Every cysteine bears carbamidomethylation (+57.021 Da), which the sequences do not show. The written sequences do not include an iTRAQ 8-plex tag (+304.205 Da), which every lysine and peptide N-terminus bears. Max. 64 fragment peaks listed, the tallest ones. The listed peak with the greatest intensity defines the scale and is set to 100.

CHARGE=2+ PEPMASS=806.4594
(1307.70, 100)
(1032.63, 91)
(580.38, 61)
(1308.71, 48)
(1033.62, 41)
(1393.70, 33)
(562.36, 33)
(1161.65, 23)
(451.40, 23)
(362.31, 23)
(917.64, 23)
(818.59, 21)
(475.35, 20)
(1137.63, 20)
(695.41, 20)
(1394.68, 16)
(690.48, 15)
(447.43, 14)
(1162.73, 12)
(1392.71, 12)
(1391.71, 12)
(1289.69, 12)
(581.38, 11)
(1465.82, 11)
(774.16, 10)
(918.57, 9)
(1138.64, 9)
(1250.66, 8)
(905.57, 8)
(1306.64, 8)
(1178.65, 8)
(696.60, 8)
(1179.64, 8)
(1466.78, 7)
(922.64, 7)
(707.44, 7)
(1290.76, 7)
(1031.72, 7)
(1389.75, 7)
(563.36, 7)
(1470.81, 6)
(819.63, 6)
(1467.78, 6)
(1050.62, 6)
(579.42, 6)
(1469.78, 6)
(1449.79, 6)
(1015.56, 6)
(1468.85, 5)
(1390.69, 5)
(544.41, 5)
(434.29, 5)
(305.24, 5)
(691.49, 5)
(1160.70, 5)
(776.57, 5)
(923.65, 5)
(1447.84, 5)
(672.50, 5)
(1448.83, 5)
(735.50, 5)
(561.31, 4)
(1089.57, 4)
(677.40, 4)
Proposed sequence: GLSQQVDEK
Match probability: 0.99
Modifications: only the fixed ones; Chemical formula: C55[13C]14H118N18[15N]2O23; Precursor error: -2.9 ppm; Intensity explained: 58%; Bond coverage: 8 of 8; Precursor neutral mass: 1610.904 Da
Fragment ions: 1032.63 [b7] | 580.38 [y2] | 1033.62 [b7 M+1] | 562.36 [b3] | 1161.65 [b8] | 451.40 [y1] | 362.31 [b1] | 917.64 [b6] | 818.59 [b5] | 475.35 [b2] | 1137.63 [y7] | 695.41 [y3] | 690.48 [b4] | 447.43 [a2] | 1162.73 [b8 M+1] | 581.38 [y2 M+1] | 918.57 [b6 M+1] | 1138.64 [y7 M+1] | 1250.66 [y8] | 905.57 [y5-NH3] | 696.60 [y3 M+1] | 922.64 [y5] | 819.63 [b5 M+1] | 1050.62 [y6] | 1015.56 [b7-NH3] | 544.41 [b3-H2O] | 434.29 [y1-NH3] | 691.49 [b4 M+1] | 776.57 [y4-H2O] | 923.65 [y5 M+1] | 672.50 [b4-H2O] | 677.40 [y3-H2O]

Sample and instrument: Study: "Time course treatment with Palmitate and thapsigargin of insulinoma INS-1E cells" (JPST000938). Material from Rattus rattus was analysed. Sample details: material: INS-1E insulinoma cells; strain: INS-1E. Protein cleavage by trypsin. Setup: LTQ Orbitrap Velos, CID. MS2 resolution: low (0.5 m/z tolerance).